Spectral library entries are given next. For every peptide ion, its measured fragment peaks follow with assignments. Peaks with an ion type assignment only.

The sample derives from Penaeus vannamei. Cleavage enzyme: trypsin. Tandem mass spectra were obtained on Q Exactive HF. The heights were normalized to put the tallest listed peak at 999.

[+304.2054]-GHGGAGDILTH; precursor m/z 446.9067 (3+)
110.072	999	H immonium
156.077	315	y1
239.116	48	y2-H2O
250.147	82	b2^2
257.125	87	y2
278.658	49	b3^2
305.209	79	cleaved tag
307.169	71	b4^2
342.690	32	b5^2
362.228	182	b1
419.706	40	b7-H2O^2
428.712	353	b7^2
485.255	41	b8^2
856.419	64	b7
ID confidence: secure, 99%

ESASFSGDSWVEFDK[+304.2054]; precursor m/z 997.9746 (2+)
159.091	144	W immonium
199.070	149	b2-H2O
217.079	107	b2
260.086	79	int(SGD)
270.108	172	b3-H2O
288.120	97	b3
357.139	246	b4-H2O
375.157	95	b4
407.156	76	int(FSGD)
451.316	999	y1
504.206	77	b5-H2O
566.345	288	y2
713.414	380	y3
824.437	88	y4-H2O
842.455	424	y4
941.528	256	y5
1127.611	116	y6
1214.639	152	y7
1386.673	83	y9
1473.714	104	y10
ID confidence: secure, 99%